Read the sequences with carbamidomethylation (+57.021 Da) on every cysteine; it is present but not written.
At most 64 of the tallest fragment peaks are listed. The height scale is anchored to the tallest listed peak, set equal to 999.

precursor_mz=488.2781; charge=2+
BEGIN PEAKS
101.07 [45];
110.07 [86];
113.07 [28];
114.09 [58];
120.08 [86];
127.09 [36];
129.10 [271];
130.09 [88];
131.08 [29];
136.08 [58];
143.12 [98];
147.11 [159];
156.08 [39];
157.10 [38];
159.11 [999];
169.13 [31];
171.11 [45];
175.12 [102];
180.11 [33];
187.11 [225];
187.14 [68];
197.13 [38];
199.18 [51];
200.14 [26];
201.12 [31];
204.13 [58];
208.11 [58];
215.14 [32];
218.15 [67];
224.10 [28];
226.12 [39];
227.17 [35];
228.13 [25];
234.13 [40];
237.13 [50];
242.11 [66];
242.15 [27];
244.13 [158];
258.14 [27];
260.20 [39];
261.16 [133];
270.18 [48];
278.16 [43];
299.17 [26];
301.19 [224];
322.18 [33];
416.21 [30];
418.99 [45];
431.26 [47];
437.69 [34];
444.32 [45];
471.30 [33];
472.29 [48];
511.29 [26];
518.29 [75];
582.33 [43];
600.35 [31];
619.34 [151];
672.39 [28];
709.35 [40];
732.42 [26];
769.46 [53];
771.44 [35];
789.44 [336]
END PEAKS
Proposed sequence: SVGLTSGINK (very high)
Error: +2.0 ppm; Matched intensity: 62%; Bond coverage: 7 of 9; Observed mass: 974.542 Da
Peaks accounted for:
129.10,y1-H2O
130.09,y1-NH3
143.12,internal GL-CO
147.11,y1
157.10,internal VG
159.11,a2
171.11,internal GL
187.11,b2
187.14,internal LT-CO
197.13,internal LT-H2O
200.14,internal IN-CO
215.14,internal LT
226.12,b3-H2O
228.13,internal IN
244.13,b3
258.14,internal SGI
261.16,y2
270.18,internal VGL
431.26,y4
518.29,y5
619.34,y6
732.42,y7
771.44,y8-H2O
789.44,y8

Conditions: The sample was sourced from Homo sapiens. The sample: run type: fraction series; strain: MHCC97H; material: cells; health: hepatocellular carcinoma; method: Q Exactive, data-dependent LC-MS/MS. The spectra were recorded with HCD fragmentation.